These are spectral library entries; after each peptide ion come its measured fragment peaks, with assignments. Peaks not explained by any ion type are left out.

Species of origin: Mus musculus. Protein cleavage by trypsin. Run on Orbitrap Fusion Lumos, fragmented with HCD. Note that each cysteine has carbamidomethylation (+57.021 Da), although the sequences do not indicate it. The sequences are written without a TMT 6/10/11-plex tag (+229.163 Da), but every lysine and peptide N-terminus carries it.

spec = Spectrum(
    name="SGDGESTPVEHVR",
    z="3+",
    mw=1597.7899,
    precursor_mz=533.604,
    mz=np.array([169.134, 175.119, 187.071, 197.128, 230.170, 237.134, 267.109, 274.187, 317.202, 326.171, 366.177, 368.709, 374.223, 394.218, 411.246, 463.230, 489.251, 522.278, 540.289, 546.272, 562.298, 639.357, 647.319, 675.315, 719.383, 734.352, 736.410, 744.336, 762.346, 835.399, 837.456, 845.383, 863.393, 924.488]),
    intensity=np.array([12, 20, 4, 4, 11, 4, 7, 17, 5, 4, 5, 20, 6, 3, 22, 7, 41, 5, 39, 50, 5, 36, 26, 53, 8, 13, 100, 42, 30, 11, 5, 12, 10, 7]),
    label=["PV-CO internal", "y1", "GE internal", "PV internal", "cleaved tag", "HV internal", "EH internal", "y2", "b1", "PVE internal", "VEH internal", "y6++", "b2", "y3-NH3", "y3", "PVEH internal", "b3", "y4-H2O", "y4", "b4", "PVEHV internal", "y5", "a5", "b5", "y6-NH3", "a6", "y6", "b6-H2O", "b6", "a7", "y7", "b7-H2O", "b7", "y8"]
)
How sure: 99%

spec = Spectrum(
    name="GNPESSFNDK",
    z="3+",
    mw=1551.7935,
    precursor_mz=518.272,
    mz=np.array([120.081, 199.108, 227.103, 230.170, 262.119, 287.192, 359.249, 373.240, 376.276, 401.235, 473.292, 491.303, 498.288, 588.319, 599.336, 605.346, 627.330, 686.367, 696.351, 714.362, 735.388, 752.414, 773.399, 783.383, 801.394, 822.420, 839.446, 909.451, 926.478]),
    intensity=np.array([40, 3, 3, 19, 2, 5, 1, 11, 34, 100, 1, 24, 4, 13, 10, 40, 23, 7, 14, 13, 4, 8, 10, 23, 13, 2, 4, 2, 7]),
    label=["imm. F", "PE-CO internal", "PE internal", "cleaved tag", "FN internal", "b1", "y1-NH3", "a2", "y1", "b2", "y2-H2O", "y2", "b3", "y3-NH3", "a4", "y3", "b4", "a5", "b5-H2O", "b5", "y4-NH3", "y4", "a6", "b6-H2O", "b6", "y5-NH3", "y5", "y6-NH3", "y6"]
)
How sure: 99%

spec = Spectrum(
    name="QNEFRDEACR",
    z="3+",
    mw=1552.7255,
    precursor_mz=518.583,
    mz=np.array([120.081, 133.043, 158.093, 175.119, 230.170, 318.123, 330.234, 358.229, 395.169, 406.187, 472.272, 477.216, 535.229, 573.319, 574.781, 601.314, 633.228, 650.256, 789.330]),
    intensity=np.array([63, 24, 17, 81, 89, 20, 16, 31, 18, 44, 72, 66, 54, 36, 17, 100, 13, 72, 20]),
    label=["imm. F", "imm. C(cam)", "y1-NH3", "y1", "cleaved tag", "y2-NH3", "a1", "b1", "y6-NH3++", "y3", "b2", "y7++", "y4", "a3", "b7++", "b3", "y5-NH3", "y5", "y6-NH3"]
)
How sure: 99%

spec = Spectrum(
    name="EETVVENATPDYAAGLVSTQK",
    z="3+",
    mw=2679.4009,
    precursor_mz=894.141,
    mz=np.array([136.075, 185.092, 213.087, 226.082, 229.118, 230.113, 230.170, 242.150, 244.092, 359.212, 376.150, 376.275, 447.188, 488.255, 504.334, 571.293, 575.246, 589.303, 605.382, 660.378, 670.362, 688.371, 692.413, 787.439, 791.482, 904.564, 916.482, 961.587, 1030.524, 1032.624, 1073.566, 1083.553, 1101.562, 1103.659, 1174.614, 1184.598, 1202.609, 1266.724, 1414.687, 1478.804]),
    intensity=np.array([17, 8, 40, 9, 8, 7, 51, 7, 12, 10, 32, 75, 17, 12, 30, 8, 8, 35, 28, 16, 9, 100, 96, 88, 59, 11, 84, 44, 47, 25, 10, 9, 54, 13, 9, 32, 88, 6, 11, 24]),
    label=["imm. Y", "PD-CO internal", "PD internal", "EN-H2O internal", "VE internal", "TQ internal", "cleaved tag", "AGL internal", "EN internal", "b1", "PDY internal", "y1", "PDYA internal", "b2", "y2", "b3-H2O", "PDYAAG internal", "b3", "y3", "a4", "b4-H2O", "b4", "y4", "b5", "y5", "y6", "b6", "y7", "b7", "y8", "a8", "b8-H2O", "b8", "y9", "a9", "b9-H2O", "b9", "y10", "b11", "y12"]
)
How sure: 99%

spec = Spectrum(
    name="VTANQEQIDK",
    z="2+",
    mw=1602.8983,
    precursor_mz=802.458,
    mz=np.array([230.170, 301.244, 329.239, 376.276, 430.287, 473.329, 491.303, 501.324, 587.371, 604.387, 615.367, 715.428, 732.446, 743.426, 793.452, 793.945, 844.475, 861.489, 872.469, 972.527, 989.546, 1000.529, 1103.591, 1113.613, 1174.629, 1211.613, 1228.639, 1275.678]),
    intensity=np.array([100, 29, 41, 75, 25, 5, 24, 15, 5, 15, 20, 11, 17, 15, 6, 17, 9, 17, 26, 16, 6, 26, 13, 13, 14, 5, 26, 30]),
    label=["cleaved tag", "a1", "b1", "y1", "b2", "a3", "y2", "b3", "a4", "y3", "b4", "a5", "y4", "b5", "p-H2O++", "p-NH3++", "a6", "y5", "b6", "y6-NH3", "y6", "b7", "y7", "b8", "y8", "b9-NH3", "b9", "y9"]
)
How sure: 99%